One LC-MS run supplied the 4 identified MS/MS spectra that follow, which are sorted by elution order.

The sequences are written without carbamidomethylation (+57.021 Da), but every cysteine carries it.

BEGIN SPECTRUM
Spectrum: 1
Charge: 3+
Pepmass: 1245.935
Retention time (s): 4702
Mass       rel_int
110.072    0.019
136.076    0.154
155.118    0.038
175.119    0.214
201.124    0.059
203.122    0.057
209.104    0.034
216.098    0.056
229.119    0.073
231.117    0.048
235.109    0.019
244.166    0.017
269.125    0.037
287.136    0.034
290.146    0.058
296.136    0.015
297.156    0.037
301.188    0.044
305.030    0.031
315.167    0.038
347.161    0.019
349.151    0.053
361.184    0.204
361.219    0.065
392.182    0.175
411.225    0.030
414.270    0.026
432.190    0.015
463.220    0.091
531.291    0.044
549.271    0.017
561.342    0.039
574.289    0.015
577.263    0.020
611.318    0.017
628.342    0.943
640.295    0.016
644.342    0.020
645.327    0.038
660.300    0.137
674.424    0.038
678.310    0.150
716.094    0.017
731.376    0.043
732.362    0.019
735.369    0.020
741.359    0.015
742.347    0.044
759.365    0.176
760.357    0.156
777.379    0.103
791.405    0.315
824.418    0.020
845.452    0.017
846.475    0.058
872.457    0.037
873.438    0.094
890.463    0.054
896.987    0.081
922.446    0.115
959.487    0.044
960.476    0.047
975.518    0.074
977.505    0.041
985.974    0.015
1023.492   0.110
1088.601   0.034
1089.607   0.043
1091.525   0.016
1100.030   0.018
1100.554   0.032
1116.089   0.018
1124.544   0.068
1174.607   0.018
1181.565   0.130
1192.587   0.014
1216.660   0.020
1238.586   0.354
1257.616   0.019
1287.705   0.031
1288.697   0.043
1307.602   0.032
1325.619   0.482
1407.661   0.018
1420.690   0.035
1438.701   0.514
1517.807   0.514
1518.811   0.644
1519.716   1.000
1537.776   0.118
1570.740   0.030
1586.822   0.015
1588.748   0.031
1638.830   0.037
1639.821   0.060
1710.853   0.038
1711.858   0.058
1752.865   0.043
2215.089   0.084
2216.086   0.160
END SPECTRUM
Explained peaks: 175.119 -> y1; 290.146 -> y2; 361.184 -> y3; 531.291 -> y5; 628.342 -> y6; 791.405 -> y7; 922.446 -> y8; 1023.492 -> y9; 1124.544 -> y10; 1181.565 -> y11; 1238.586 -> y12; 1325.619 -> y13; 315.167 -> b3; 1407.661 -> b25²⁺; 611.318 -> y6-NH3; 1307.602 -> y13-H2O; 297.156 -> b3-H2O; 287.136 -> b5-NH3²⁺; 1588.748 -> b13-NH3; 216.098 -> GGT internal; 349.151 -> YAN internal; 392.182 -> DLY internal; 432.190 -> NVMS internal; 463.220 -> DLYA internal; 136.076 -> immonium Y
Suggested sequence: NSIM[Oxidation]KCDIDIRKDLYANNVMSGGTTMYPGIADR (confidence 0.85); else NSIMKCDIDIRKDLYANNVM[Oxidation]SGGTTMYPGIADR (confidence 0.05)
The fragments leave the site open.

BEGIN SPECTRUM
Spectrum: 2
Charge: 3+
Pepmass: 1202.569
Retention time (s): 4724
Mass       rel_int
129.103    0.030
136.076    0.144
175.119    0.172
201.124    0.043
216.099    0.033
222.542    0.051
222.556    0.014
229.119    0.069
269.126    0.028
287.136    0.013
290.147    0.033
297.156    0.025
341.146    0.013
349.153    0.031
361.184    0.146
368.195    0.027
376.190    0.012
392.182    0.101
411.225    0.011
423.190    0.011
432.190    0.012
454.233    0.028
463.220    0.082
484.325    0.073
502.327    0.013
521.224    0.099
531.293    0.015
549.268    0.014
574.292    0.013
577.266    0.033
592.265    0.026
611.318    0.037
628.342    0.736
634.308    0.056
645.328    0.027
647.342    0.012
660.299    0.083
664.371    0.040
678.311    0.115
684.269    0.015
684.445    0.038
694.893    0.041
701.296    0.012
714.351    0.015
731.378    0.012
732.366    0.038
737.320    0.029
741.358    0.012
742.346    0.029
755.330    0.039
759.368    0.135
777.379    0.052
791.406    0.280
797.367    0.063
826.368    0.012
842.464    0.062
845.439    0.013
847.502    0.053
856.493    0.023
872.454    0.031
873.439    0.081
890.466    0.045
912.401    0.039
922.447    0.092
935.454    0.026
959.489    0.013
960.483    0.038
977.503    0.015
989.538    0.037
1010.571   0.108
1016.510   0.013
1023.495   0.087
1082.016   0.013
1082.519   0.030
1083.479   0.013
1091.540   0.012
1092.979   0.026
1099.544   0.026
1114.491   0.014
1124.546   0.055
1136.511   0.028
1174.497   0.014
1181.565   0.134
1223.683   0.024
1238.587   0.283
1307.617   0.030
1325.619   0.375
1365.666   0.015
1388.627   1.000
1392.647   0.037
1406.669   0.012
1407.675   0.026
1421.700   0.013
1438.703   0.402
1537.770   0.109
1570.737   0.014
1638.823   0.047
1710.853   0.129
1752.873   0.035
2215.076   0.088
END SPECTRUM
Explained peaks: 175.119 -> y1; 290.147 -> y2; 361.184 -> y3; 531.293 -> y5; 628.342 -> y6; 791.406 -> y7; 922.447 -> y8; 1023.495 -> y9; 1124.546 -> y10; 1181.565 -> y11; 1238.587 -> y12; 1325.619 -> y13; 201.124 -> b2; 611.318 -> y6-NH3; 1307.617 -> y13-H2O; 960.483 -> b16-NH3²⁺; 216.099 -> GGT internal; 349.153 -> YAN internal; 392.182 -> DLY internal; 432.190 -> NVMS internal; 454.233 -> PGIAD internal; 463.220 -> DLYA internal; 136.076 -> immonium Y
Suggested sequence: SIMKCDIDIRKDLYANNVMSGGTTMYPGIADR (confidence 0.90)

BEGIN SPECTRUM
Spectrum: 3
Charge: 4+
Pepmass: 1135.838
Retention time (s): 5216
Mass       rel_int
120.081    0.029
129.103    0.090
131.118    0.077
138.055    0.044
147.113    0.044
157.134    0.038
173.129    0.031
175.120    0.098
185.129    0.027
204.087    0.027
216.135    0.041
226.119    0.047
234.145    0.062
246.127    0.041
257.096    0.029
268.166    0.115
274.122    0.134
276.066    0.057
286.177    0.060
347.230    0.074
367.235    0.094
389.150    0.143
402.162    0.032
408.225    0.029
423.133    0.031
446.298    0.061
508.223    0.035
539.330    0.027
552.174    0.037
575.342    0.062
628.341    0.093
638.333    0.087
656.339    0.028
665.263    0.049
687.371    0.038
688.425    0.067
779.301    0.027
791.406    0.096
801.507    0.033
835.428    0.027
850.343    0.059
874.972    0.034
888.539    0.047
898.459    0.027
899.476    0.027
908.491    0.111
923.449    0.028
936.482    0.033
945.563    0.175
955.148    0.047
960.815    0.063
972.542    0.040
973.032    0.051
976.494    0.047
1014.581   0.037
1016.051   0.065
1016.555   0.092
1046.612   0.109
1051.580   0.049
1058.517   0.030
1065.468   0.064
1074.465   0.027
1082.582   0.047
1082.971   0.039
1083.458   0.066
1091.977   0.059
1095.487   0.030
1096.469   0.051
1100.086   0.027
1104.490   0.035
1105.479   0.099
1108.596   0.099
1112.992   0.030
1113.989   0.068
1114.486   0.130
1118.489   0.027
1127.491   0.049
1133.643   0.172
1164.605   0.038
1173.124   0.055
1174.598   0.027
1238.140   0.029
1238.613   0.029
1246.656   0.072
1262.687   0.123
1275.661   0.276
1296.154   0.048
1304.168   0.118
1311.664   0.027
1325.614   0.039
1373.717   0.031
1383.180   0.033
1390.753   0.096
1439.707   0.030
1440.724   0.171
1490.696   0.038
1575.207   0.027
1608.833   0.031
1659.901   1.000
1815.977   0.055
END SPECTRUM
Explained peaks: 147.113 -> y1; 234.145 -> y2; 347.230 -> y3; 446.298 -> y4; 575.342 -> y5; 688.425 -> y6; 801.507 -> y7; 888.539 -> y8; 945.563 -> y9; 1046.612 -> y10; 1133.643 -> y11; 1262.687 -> y12; 1390.753 -> y13; 1815.977 -> y17; 908.491 -> y17²⁺; 972.542 -> y18²⁺; 1016.051 -> y19²⁺; 1051.580 -> y20²⁺; 1108.596 -> y21²⁺; 1173.124 -> y22²⁺; 1246.656 -> y23²⁺; 1304.168 -> y24²⁺; 1440.724 -> y26²⁺; 960.815 -> y26³⁺; 129.103 -> y1-H2O; 216.135 -> y2-H2O; 1373.717 -> y13-NH3; 1100.086 -> y21-NH3²⁺; 1164.605 -> y22-NH3²⁺; 1238.140 -> y23-NH3²⁺; 389.150 -> ICD internal; 402.162 -> ENAS internal; 423.133 -> CDF internal; 552.174 -> CDFE internal; 120.081 -> immonium F; 1016.555 -> y19²⁺ iso1
Suggested sequence: [Acetyl]-HPMTPEAVKANWKKICDFENASKPQSIQESTGSIIEVLSK (confidence 0.90)

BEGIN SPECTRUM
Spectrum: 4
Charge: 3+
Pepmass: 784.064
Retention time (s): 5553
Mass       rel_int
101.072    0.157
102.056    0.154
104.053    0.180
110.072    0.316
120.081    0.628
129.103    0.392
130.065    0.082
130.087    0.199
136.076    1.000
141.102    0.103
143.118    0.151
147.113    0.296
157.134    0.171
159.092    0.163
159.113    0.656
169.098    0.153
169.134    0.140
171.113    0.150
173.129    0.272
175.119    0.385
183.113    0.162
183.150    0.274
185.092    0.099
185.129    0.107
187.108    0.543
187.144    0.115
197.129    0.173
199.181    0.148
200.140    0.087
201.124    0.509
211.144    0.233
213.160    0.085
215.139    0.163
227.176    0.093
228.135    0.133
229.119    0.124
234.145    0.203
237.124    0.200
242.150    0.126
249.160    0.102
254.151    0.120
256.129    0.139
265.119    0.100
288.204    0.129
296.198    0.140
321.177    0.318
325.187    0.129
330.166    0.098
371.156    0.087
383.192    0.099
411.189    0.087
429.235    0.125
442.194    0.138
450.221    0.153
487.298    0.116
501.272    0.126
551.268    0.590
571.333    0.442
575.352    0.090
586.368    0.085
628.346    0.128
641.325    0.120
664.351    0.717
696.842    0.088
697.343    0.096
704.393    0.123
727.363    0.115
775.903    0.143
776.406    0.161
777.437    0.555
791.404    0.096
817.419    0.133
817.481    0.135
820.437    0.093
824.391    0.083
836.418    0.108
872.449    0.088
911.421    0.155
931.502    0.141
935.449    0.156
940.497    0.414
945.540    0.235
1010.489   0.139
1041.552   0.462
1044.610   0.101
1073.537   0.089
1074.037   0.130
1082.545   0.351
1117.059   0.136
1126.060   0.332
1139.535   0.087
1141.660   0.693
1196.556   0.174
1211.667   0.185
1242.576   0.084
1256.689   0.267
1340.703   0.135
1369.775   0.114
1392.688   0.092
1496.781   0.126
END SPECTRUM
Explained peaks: 147.113 -> y1; 234.145 -> y2; 321.177 -> y3; 450.221 -> y4; 551.268 -> y5; 664.351 -> y6; 777.437 -> y7; 940.497 -> y8; 1041.552 -> y9; 1340.703 -> y12; 1496.781 -> y14; 817.419 -> y15²⁺; 1082.545 -> y20²⁺; 1126.060 -> y21²⁺; 187.108 -> b2; 911.421 -> b9; 1010.489 -> b10; 1139.535 -> b11; 1196.556 -> b12; 129.103 -> y1-H2O; 130.087 -> y1-NH3; 872.449 -> y16-H2O²⁺; 1073.537 -> y20-H2O²⁺; 1074.037 -> y20-NH3²⁺; 1117.059 -> y21-H2O²⁺; 169.098 -> b2-H2O; 256.129 -> b3-H2O; 371.156 -> b4-H2O; 1392.688 -> b14-H2O; 696.842 -> b14-H2O²⁺; 159.113 -> a2; 143.118 -> GL-CO internal; 171.113 -> GL internal; 173.129 -> TV-CO internal; 183.113 -> TV-H2O internal; 187.144 -> LT-CO internal; 197.129 -> LT-H2O internal; 199.181 -> LL-CO internal; 200.140 -> VQ-CO internal; 201.124 -> TV internal; 215.139 -> LT internal; 227.176 -> LL internal; 228.135 -> VQ internal; 229.119 -> VE internal; 237.124 -> TY-CO internal; 265.119 -> TY internal; 101.072 -> immonium Q; 102.056 -> immonium E; 110.072 -> immonium H; 136.076 -> immonium Y; 697.343 -> b14-H2O²⁺ iso1
Suggested sequence: VSSDTVQHGVEGLTYLLTESSK (confidence 0.99)

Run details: Sample species: Homo sapiens. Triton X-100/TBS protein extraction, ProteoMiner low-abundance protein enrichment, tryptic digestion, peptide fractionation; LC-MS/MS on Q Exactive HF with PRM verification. Sample conditions: material: bladder tissue; method: LC-MS/MS, Q Exactive HF. Fragmentation type: HCD.